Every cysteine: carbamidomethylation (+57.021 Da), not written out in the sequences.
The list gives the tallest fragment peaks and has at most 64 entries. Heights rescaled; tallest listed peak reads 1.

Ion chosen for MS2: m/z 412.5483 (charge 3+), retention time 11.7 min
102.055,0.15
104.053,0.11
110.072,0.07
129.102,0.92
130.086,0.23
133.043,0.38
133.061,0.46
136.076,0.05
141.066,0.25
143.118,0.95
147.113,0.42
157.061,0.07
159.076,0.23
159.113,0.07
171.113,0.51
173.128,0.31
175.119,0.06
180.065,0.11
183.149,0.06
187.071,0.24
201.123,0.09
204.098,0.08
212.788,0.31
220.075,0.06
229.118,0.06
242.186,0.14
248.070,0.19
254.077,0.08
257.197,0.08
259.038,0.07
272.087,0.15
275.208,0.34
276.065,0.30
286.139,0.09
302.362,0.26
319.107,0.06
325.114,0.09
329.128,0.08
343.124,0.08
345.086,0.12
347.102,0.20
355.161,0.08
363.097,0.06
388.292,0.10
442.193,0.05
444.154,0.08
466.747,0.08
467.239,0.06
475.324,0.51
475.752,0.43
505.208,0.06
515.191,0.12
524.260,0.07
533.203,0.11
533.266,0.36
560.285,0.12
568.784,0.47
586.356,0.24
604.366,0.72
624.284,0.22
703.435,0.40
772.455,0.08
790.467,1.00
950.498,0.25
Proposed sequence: VADCSVESLKK - confident, 99%
Modifications: only the fixed ones | Precursor mass error: +0.3 ppm | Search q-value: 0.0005 | Measured neutral mass: 1234.623 Da | Stretches of unproven order: none
Marked peaks: 102.06 -> imm. E; 129.10 -> y1-H2O; 130.09 -> y1-NH3; 133.04 -> imm. C(cam); 143.12 -> a2; 147.11 -> y1; 159.08 -> int(AD-CO); 171.11 -> b2; 173.13 -> int(SL-CO); 187.07 -> int(AD); 201.12 -> int(SL); 220.08 -> int(CS-CO); 229.12 -> int(VE); 242.19 -> int(LK); 248.07 -> int(CS); 257.20 -> y2-H2O; 275.21 -> y2; 276.07 -> int(DC); 286.14 -> b3; 345.09 -> int(DCS-H2O); 347.10 -> int(ADC); 363.10 -> int(DCS); 388.29 -> y3; 466.75 -> y8-H2O(2+); 467.24 -> y8-NH3(2+); 475.32 -> y4; 475.75 -> y8(2+); 505.21 -> a5; 515.19 -> b5-H2O; 524.26 -> y9-H2O(2+); 533.20 -> b5; 533.27 -> y9(2+); 568.78 -> y10(2+); 586.36 -> y5-H2O; 604.37 -> y5; 703.44 -> y6; 772.46 -> y7-H2O; 790.47 -> y7; 950.50 -> y8

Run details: The origin of the sample is Legionella pneumophila. Peptides were generated by digestion with trypsin. Instrument: Q Exactive, HCD.